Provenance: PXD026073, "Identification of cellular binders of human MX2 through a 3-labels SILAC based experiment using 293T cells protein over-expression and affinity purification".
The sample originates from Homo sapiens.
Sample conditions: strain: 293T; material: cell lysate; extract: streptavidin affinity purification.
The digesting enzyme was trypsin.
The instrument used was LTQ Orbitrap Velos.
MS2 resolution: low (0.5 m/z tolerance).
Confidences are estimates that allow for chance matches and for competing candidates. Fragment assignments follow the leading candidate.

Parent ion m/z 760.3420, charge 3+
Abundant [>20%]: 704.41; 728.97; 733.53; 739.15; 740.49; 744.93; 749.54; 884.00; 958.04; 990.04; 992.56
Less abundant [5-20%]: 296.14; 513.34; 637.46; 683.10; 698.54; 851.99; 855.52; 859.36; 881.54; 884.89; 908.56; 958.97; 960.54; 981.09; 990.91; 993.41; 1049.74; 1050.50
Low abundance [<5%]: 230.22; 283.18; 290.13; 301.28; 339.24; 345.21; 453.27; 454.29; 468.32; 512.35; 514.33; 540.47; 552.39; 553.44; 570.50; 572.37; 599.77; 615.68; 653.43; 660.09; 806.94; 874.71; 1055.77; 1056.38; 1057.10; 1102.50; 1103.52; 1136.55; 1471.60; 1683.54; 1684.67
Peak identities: y(2) 296.14, y(8) 859.36, y(10) 2+ 572.37, y(11) 2+ 615.68, y(15) 2+ 749.54, y(17) 2+ 806.94, y(18) 2+ 855.52, y(19) 2+ 884.00, y(21) 2+ 990.04, y(22) 3+ 704.41, b(3) 301.28, b(5) 513.34, b(14) 1136.55, b(15) 2+ 637.46, b(17) 2+ 739.15, y(21)-H2O 2+ 981.09, y(22)-H2O 3+ 698.54, b(6)-H2O 552.39, b(12) or b(22) 2+ 992.56, b(5) iso1 514.33
Sequence: APK[+4.0251]PDGPGGGPGGSHM[+15.9949]GGNYGDDR[+6.0201]
Estimated confidence: 99%
Modified residues: a SILAC label on K3, oxidation on M16 and a heavy SILAC label on R24
Chemical formula: C86[13C]6H133[2H]4N31O35S
Precursor mass error: -1.1 ppm
Intensity explained: 58%
Backbone bonds with an ion: 12 of 23
Protein: RNA-binding protein FUS (FUS, P35637)
Position in protein: 449-472
Taxon: Homo sapiens
Stretches of unproven order: A1-P2, P4-D5, G10-G13, G18-D22, D23-R24